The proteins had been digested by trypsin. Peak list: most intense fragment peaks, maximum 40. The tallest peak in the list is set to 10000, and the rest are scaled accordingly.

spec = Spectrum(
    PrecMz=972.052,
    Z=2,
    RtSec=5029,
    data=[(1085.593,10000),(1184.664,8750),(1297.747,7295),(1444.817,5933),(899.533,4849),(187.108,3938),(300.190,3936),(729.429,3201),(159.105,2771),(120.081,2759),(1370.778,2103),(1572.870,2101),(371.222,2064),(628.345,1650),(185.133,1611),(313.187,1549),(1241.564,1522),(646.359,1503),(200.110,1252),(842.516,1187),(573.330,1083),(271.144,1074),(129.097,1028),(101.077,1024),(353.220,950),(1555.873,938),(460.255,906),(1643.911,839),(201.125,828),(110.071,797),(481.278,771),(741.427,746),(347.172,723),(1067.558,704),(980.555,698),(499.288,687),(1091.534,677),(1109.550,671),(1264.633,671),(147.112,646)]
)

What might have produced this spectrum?
SVLAQFLVDAGIRPVSIAS
Confidence in the match: firm, 99%

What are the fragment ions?
573.330 y6, 729.429 y7, 842.516 y8, 899.533 y9, 1085.593 y11, 1184.664 y12, 1297.747 y13, 1444.817 y14, 1572.870 y15, 1643.911 y16, 187.108 b2, 300.190 b3, 499.288 b5, 646.359 b6, 1370.778 b13, 353.220 b4-H2O, 481.278 b5-H2O, 628.345 b6-H2O, 741.427 b7-H2O, 201.125 int(SI), 313.187 int(LAQ), 347.172 int(AQF), 460.255 int(LAQF), 120.081 F immonium

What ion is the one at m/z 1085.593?
The identity of the m/z 1085.593 peak is y11: the last 11 residues (DAGIRPVSIAS), charge 1+.

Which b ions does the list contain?
b2, b3, b5, b6 and b13.

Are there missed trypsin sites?
Missed cleavages: none.